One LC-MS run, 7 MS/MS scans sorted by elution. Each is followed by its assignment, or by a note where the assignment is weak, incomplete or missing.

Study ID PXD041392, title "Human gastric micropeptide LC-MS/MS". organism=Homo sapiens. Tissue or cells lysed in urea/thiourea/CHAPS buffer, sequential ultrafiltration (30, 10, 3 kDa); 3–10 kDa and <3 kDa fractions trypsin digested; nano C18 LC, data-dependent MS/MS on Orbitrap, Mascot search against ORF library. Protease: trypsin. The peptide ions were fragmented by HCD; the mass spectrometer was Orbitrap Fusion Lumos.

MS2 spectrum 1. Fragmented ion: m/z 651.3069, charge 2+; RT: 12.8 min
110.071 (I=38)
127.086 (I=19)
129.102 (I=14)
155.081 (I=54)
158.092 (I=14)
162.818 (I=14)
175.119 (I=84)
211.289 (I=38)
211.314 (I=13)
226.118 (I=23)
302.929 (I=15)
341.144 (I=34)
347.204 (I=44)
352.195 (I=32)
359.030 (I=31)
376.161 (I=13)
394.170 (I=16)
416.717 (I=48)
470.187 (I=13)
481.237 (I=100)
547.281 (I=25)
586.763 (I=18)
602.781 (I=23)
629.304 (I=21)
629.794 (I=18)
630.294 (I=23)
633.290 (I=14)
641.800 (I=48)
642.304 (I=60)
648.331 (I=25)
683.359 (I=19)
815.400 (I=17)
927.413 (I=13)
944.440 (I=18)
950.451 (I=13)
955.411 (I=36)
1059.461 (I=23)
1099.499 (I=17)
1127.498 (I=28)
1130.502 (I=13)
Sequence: (+26)-AGADEERAETAR (fairly confident)
PTMs: an acetaldehyde adduct on the N-terminus | Mass error: -1.2 ppm | Intensity explained: 65% | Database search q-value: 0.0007 | Protein: T-complex protein 1 subunit beta (CCT2, P78371) | Measured neutral mass: 1300.599 Da
Identified fragments: a2 = 127.086, b2 = 155.081, y1-NH3 = 158.092, y1 = 175.119, b3 = 226.118, b4 = 341.144, y3 = 347.204, y6(2+) = 352.195, y7(2+) = 416.717, b5 = 470.187, y8(2+) = 481.237, y5 = 547.281, y11(2+) = 602.781, p-H2O(2+) = 642.304, y7-NH3 = 815.400, a9 = 927.413, y8-NH3 = 944.440, b9 = 955.411, y9-NH3 = 1059.461, a11 = 1099.499, b11 = 1127.498, y10-NH3 = 1130.502

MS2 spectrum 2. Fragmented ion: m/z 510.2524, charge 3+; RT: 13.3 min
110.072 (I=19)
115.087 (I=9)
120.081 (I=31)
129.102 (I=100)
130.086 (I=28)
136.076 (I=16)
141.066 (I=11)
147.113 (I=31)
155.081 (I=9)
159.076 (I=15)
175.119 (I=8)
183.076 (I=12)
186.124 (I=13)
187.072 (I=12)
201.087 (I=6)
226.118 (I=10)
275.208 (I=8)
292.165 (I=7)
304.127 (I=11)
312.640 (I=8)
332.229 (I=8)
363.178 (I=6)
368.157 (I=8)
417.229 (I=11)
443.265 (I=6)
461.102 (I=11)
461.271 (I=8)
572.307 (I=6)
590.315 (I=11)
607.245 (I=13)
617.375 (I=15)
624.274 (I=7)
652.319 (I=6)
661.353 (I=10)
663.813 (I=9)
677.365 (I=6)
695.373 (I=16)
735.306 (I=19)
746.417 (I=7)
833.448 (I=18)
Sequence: (+26)-AQHEDQVEQYKK (fairly confident)
PTMs: an acetaldehyde adduct on the N-terminus | Mass error: +2.4 ppm | Intensity explained: 53% | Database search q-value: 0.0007 | Protein: Prelamin-A/C (LMNA, P02545) | Measured neutral mass: 1527.735 Da
Identified fragments: Imm-H = 110.072, y1-H2O = 129.102, y1-NH3 = 130.086, Imm-Y = 136.076, y1 = 147.113, b2 = 226.118, y2 = 275.208, b5(2+) = 304.127, b3 = 363.178, b6(2+) = 368.157, b5 = 607.245, y10(2+) = 652.319, y5-H2O = 677.365, y5 = 695.373, b6 = 735.306

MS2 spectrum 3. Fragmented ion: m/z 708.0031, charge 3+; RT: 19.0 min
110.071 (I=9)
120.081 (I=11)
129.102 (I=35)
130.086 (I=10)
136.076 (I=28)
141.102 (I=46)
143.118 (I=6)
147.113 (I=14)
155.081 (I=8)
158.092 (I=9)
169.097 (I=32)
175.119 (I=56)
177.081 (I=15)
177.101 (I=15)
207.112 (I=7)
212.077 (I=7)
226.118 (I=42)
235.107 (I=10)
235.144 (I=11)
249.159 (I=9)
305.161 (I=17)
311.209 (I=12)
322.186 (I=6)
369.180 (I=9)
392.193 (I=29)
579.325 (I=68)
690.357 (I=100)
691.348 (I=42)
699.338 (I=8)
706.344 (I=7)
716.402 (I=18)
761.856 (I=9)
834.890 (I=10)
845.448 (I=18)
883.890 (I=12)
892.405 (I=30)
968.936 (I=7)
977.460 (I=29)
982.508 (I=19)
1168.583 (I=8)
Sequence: (+26)-AAGIDEQENWHEGKENIR (fairly confident)
PTMs: an acetaldehyde adduct on the N-terminus | Mass error: -0.0 ppm | Intensity explained: 43% | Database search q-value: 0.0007 | Protein: Cytosol aminopeptidase (LAP3, P28838) | Measured neutral mass: 2120.987 Da
Identified fragments: Imm-H = 110.071, a2 = 141.102, y1-NH3 = 158.092, b2 = 169.097, y1 = 175.119, b3 = 226.118, y11(2+) = 706.344, y6 = 716.402, y12-NH3(2+) = 761.856, y13(2+) = 834.890, y7 = 845.448, y14-NH3(2+) = 883.890, y14(2+) = 892.405, y16-NH3(2+) = 968.936, y16(2+) = 977.460, y8 = 982.508, y9 = 1168.583

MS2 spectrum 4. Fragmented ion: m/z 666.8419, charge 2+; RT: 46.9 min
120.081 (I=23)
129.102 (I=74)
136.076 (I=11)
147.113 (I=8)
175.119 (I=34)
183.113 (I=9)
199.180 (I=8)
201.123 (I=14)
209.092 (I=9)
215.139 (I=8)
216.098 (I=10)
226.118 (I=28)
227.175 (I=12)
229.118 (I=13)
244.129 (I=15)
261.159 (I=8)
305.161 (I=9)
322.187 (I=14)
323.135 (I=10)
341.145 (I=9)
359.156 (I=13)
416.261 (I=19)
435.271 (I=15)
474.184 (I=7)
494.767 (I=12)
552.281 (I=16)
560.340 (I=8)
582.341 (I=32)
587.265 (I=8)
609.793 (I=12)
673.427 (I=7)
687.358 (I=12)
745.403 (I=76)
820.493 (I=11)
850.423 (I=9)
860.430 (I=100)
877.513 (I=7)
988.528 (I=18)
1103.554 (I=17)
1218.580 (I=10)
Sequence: (+26)-DGQEGITAFLQK (doubtful); else IDDLSQEIKDR isolated at M+1 (doubtful)
Measured neutral mass: 1331.669 Da
Identified fragments for the leading candidate: Imm-F = 120.081, y1-H2O = 129.102, y1 = 147.113, y7 = 820.493, y8 = 877.513, y9-H2O = 988.528

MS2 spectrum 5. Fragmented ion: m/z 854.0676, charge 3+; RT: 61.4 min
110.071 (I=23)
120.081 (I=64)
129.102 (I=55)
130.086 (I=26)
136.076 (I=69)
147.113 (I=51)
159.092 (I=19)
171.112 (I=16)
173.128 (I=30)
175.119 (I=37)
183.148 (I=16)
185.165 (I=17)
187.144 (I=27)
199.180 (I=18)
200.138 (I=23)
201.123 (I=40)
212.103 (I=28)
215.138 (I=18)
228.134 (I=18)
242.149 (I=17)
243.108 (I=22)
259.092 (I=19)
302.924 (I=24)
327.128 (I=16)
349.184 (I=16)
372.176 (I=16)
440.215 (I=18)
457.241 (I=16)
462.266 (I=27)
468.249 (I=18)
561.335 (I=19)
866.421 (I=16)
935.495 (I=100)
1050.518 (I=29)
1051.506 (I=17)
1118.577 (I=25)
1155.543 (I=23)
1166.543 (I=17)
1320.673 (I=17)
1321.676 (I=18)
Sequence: (ac)-TDLNPDNLQGGDDLDPNYVLSSR (doubtful)
Measured neutral mass: 2559.181 Da
Identified fragments: Imm-Y = 136.076, y1 = 175.119, int(QGG) = 243.108, b2 = 259.092, int(NPD) = 327.128, y3 = 349.184, b3 = 372.176, int(DLNP) = 440.215, y4 = 462.266, y8(2+) = 468.249, y5 = 561.335, y16-NH3(2+) = 866.421, y8 = 935.495, y9 = 1050.518

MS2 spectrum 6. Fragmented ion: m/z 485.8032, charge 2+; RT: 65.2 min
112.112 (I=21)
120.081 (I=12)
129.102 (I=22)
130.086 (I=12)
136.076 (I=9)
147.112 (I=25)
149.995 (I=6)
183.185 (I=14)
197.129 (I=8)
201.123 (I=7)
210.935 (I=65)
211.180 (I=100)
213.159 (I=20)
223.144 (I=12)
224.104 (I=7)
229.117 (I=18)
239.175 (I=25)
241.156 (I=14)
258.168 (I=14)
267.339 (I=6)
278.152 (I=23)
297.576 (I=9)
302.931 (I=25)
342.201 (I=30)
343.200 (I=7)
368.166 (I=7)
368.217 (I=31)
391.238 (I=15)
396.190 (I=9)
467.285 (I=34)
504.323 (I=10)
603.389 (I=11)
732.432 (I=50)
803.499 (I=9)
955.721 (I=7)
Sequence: (+26)-IVEVLLMK (fairly confident)
PTMs: an acetaldehyde adduct on the N-terminus | Mass error: -1.5 ppm | Intensity explained: 65% | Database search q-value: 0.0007 | Measured neutral mass: 969.592 Da
Identified fragments: a1 = 112.112, y1-H2O = 129.102, y1-NH3 = 130.086, y1 = 147.112, int(VE-CO) = 201.123, a2 = 211.180, int(VL) = 213.159, int(VE) = 229.117, b2 = 239.175, y2 = 278.152, int(EVL) = 342.201, b3 = 368.217, y3 = 391.238, b4 = 467.285, y4 = 504.323, y5 = 603.389, y6 = 732.432

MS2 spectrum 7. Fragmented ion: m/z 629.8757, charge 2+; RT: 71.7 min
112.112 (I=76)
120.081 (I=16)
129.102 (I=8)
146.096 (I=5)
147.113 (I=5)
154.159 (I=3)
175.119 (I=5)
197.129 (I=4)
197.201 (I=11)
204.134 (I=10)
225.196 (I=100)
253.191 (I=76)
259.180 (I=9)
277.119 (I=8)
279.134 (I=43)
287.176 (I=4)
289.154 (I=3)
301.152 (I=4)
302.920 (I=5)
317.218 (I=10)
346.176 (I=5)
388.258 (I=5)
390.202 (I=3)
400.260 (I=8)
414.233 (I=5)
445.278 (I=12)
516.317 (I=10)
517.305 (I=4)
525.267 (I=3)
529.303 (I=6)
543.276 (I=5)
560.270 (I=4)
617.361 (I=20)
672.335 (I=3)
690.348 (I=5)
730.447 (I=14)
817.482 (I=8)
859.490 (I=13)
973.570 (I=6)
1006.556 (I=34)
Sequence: (+26)-ILFEITAGALGK (fairly confident)
PTMs: an acetaldehyde adduct on the N-terminus | Mass error: +2.8 ppm | Intensity explained: 76% | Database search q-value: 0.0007 | Protein: Charged multivesicular body protein 3 (CHMP3, Q9Y3E7) | Measured neutral mass: 1257.737 Da
Identified fragments: a1 = 112.112, Imm-F = 120.081, y1-H2O = 129.102, y1 = 147.113, y2 = 204.134, a2 = 225.196, b2 = 253.191, int(FE) = 277.119, int(TAGA) = 301.152, y3 = 317.218, y4 = 388.258, int(LFE) = 390.202, b3 = 400.260, y5 = 445.278, y6 = 516.317, b4 = 529.303, y7 = 617.361, y8 = 730.447, y9 = 859.490, y10 = 1006.556